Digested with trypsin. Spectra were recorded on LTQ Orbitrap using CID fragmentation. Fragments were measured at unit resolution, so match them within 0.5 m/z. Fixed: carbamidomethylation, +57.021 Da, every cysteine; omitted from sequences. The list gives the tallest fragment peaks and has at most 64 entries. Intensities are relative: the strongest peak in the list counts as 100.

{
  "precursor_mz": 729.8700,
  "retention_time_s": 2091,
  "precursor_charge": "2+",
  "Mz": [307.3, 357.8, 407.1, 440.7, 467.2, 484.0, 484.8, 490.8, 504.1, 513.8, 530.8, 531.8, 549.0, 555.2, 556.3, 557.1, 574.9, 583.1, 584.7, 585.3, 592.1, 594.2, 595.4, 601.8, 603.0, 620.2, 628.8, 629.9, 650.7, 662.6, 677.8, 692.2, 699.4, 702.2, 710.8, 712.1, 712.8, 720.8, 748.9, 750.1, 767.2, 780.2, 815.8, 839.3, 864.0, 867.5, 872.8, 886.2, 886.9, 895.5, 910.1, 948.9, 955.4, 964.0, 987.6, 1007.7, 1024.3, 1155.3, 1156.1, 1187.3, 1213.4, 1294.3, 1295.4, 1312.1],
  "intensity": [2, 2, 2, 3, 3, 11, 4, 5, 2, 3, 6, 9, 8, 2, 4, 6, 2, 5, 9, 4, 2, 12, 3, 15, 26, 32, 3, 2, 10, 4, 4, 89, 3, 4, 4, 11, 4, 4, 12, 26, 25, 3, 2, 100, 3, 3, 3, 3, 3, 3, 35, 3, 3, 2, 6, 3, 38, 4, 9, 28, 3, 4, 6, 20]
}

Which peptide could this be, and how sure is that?
ASIYNAFPYEGVK
How sure: very high, 99%

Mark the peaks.
692.2 is y6+, 839.3 is y7+, 910.1 is y8+, 1024.3 is y9+, 1187.3 is y10+, 594.2 is y10++, 650.7 is y11++, 549.0 is b5+, 620.2 is b6+, 767.2 is b7+, 1156.1 is b10+, 1213.4 is b11+, 603.0 is b6-NH3+, 750.1 is b7-NH3+, 1294.3 is b12-H2O+, 1295.4 is b12-NH3+, 407.1 is a4+, 592.1 is a6+, 720.8 is p-H2O++

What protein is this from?
Phosphoserine aminotransferase (serC, A0A2T5IN74), residues 332 to 344.

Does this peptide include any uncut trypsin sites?
Zero missed sites.

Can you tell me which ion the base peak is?
m/z 839.3 corresponds to y7+, i.e. the last 7 residues (FPYEGVK), charge 1+.

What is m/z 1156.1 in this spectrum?
m/z 1156.1 is assigned as b10+, that is, the first 10 residues (ASIYNAFPYE), charge 1+.